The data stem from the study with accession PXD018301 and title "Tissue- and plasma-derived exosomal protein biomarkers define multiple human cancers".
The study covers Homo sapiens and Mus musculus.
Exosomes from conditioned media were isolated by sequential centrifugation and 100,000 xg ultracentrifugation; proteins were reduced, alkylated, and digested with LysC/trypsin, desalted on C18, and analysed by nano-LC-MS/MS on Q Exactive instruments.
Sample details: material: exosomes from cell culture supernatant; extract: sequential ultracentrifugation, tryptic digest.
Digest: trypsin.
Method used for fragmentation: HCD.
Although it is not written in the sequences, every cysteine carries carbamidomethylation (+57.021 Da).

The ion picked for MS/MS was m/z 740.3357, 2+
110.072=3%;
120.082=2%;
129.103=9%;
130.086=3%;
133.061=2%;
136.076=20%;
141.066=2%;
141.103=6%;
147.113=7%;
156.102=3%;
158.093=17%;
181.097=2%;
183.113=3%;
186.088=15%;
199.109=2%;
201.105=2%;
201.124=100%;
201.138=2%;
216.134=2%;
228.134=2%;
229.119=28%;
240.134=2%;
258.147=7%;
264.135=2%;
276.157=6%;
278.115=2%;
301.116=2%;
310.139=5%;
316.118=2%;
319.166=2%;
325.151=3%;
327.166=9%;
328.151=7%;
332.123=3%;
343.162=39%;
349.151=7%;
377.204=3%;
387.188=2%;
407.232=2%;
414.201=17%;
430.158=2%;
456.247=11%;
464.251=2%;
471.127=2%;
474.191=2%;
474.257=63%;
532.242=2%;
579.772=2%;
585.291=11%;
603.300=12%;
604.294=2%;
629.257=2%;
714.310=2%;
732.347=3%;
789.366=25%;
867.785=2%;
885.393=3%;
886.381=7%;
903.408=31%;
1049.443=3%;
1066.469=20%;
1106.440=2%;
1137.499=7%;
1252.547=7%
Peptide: DINAYNGET(fo)PTEK, probability 0.90
Modified residues: formylation on T9
Monoisotopic mass: 1478.6525 Da
Mass error: +2.9 ppm
Explained intensity: 87%
Backbone bonds with an ion: 11 of 12
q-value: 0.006
Peak labels: 129.103 y1-H2O, 130.086 y1-NH3, 136.076 imm Y, 147.113 y1, 158.093 internal NA-CO, 181.097 internal PT-H2O, 186.088 internal NA, 199.109 internal PT, 201.124 a2, 228.134 internal IN, 229.119 b2, 258.147 y2-H2O, 276.157 y2, 278.115 internal YN, 301.116 internal NGE, 310.139 internal T(fo)PT-H2O, 316.118 internal GET(fo), 325.151 b3-H2O, 328.151 internal T(fo)PT, 343.162 b3, 349.151 internal NAY, 377.204 y3, 414.201 b4, 430.158 internal NGET(fo), 456.247 y4-H2O, 474.257 y4, 585.291 y5-H2O, 603.300 y5, 732.347 y6, 789.366 y7, 885.393 y8-H2O, 886.381 y8-NH3, 903.408 y8, 1049.443 y9-NH3, 1066.469 y9, 1137.499 y10